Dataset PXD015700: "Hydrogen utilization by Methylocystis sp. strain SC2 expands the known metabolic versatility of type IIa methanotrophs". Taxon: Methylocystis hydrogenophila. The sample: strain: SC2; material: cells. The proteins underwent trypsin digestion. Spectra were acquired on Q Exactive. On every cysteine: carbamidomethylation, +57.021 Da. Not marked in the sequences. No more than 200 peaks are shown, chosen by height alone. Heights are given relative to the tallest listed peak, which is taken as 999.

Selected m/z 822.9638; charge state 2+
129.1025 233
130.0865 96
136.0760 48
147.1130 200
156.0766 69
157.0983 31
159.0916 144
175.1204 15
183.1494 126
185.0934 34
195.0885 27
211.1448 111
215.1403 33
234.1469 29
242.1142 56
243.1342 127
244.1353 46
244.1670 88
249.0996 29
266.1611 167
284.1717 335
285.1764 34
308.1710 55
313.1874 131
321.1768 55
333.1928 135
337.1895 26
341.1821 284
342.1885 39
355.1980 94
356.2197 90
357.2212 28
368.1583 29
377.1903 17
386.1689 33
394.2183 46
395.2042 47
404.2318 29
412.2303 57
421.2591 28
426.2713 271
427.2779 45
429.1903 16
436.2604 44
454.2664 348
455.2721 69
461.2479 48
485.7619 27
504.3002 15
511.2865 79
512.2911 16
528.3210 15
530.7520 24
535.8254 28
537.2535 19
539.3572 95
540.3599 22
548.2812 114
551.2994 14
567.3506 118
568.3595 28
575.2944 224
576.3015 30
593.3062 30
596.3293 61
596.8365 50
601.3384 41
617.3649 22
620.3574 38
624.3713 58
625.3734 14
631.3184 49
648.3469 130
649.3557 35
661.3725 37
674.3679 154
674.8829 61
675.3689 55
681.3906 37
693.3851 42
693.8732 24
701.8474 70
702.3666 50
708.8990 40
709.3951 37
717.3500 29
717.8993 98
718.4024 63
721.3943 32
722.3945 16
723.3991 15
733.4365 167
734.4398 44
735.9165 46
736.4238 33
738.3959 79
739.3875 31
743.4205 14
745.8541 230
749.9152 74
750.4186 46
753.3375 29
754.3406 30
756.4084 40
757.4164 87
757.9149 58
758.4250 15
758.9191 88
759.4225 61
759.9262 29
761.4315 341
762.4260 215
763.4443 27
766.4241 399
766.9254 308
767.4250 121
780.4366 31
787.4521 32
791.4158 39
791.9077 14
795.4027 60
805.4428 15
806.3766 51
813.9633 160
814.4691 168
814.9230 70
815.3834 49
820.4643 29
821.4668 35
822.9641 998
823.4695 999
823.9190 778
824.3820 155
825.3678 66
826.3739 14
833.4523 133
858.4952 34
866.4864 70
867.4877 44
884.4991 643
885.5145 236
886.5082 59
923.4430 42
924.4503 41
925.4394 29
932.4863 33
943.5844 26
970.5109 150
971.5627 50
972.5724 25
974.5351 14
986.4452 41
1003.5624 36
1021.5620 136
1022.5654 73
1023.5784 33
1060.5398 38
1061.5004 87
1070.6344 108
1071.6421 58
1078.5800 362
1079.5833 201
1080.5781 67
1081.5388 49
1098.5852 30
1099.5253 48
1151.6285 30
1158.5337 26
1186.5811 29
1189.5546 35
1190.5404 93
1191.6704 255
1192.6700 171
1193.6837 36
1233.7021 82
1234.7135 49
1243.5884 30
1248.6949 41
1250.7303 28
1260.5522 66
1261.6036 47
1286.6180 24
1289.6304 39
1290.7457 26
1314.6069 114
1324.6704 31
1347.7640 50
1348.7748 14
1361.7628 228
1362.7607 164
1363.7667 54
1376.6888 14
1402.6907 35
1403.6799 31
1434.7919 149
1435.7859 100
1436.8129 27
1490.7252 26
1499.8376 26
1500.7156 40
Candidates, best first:
#1 LPSGVIGHPIVYQHK, probability 0.99
Calculated mass: 1643.9148 Da | Matched intensity: 64% | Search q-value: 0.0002 | Precursor neutral mass: 1643.913 Da | Order not shown by the fragments: none
Annotated peaks:
* 823.4695 = p++ isotope
* 822.9641 = p++
* 884.4991 = y7
* 766.4241 = y14++
* 1078.5800 = y9
* 454.2664 = b5
* 761.4315 = b8
* 284.1717 = y2
* 766.9254 = y14++ isotope
* 341.1821 = internal PSGV
* 426.2713 = a5
* 1191.6704 = y10
* 129.1025 = y1-H2O
* 1361.7628 = b13
* 575.2944 = y4
* 1079.5833 = y9 isotope
* 147.1130 = y1
* 1192.6700 = y10 isotope
* 814.4691 = p-H2O++ isotope
* 733.4365 = a8
* 266.1611 = y2-H2O
* 1362.7607 = b13 isotope
* 813.9633 = p-H2O++
* 674.3679 = y5
* 1434.7919 = y13
* 1021.5620 = y8
* 183.1494 = a2
* 767.4250 = y14++ 2nd isotope
* 567.3506 = b6
* 211.1448 = b2
* 1070.6344 = b11
* 1435.7859 = y13 isotope
* 717.8993 = y13++
* 130.0865 = y1-NH3
* 539.3572 = a6
* 355.1980 = b4
* 757.4164 = y14-H2O++
* 1233.7021 = b12
* 738.3959 = internal PIVYQH
* 511.2865 = y8++
* 749.9152 = b14++
* 1022.5654 = y8 isotope
* 455.2721 = b5 isotope
* 1080.5781 = y9 2nd isotope
* 718.4024 = y13++ isotope
* 596.3293 = y10++
* 1071.6421 = b11 isotope
* 624.3713 = b7
* 757.9149 = y14-H2O++ isotope
* 412.2303 = y3
* 242.1142 = internal PSG
* 308.1710 = internal IGH
* 675.3689 = y5 isotope
* 1363.7667 = b13 2nd isotope
* 596.8365 = y10++ isotope
* 1347.7640 = y12
* 971.5627 = b10
* 1234.7135 = b12 isotope
* 136.0760 = Y immonium
* 395.2042 = y3-NH3
* 750.4186 = b14++ isotope
* 394.2183 = y3-H2O
* 427.2779 = a5 isotope
* 734.4398 = a8 isotope
* 436.2604 = b5-H2O
* 601.3384 = internal PIVYQ
* 708.8990 = y13-H2O++
* 342.1885 = internal PSGV isotope
* 709.3951 = y13-H2O++ isotope
* 681.3906 = b13++
* 1193.6837 = y10 2nd isotope
* 285.1764 = y2 isotope
* 858.4952 = b9
* 185.0934 = internal PS
* 787.4521 = y6
* 157.0983 = internal GV
* 576.3015 = y4 isotope
* 535.8254 = b11++
* 568.3595 = b6 isotope
* 195.0885 = internal GH
* 1290.7457 = y11
* 337.1895 = b4-H2O
* 972.5724 = b10 isotope
* 540.3599 = a6 isotope
* 429.1903 = internal YQH
* 743.4205 = b8-H2O
* 625.3734 = b7 isotope
* 1348.7748 = y12 isotope
Another precursor seems to contribute: LELVEHVASETDSSK [z=2] - y2 234.1469, b2 243.1342, y3 321.1768, b3 356.2197, y5 537.2535, b6 721.3943